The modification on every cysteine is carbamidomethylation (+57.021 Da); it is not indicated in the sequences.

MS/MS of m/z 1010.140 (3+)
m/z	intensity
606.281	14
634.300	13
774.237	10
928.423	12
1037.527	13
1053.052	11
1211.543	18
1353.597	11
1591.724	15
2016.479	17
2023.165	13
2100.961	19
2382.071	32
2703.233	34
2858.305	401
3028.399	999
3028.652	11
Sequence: no peptide assigned

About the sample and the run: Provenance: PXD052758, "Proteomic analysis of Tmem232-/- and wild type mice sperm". Taxonomy: Mus musculus. The study asks how loss of the transmembrane protein TMEM232 causes immotile, malformed sperm and male infertility in mice. Sperm from caudal epididymides of three Tmem232 knockout and three wild-type adult mice were compared by TMT-labelled quantitative proteomics. Conditions of this sample: material: sperm from caudal epididymis; time: 8 weeks old; multiplexed genotypes: Tmem232 knockout and wild type. Proteins were digested with trypsin. Data were collected on timsTOF Pro. Fragments with a clear isotope pattern were recalculated as singly charged ions.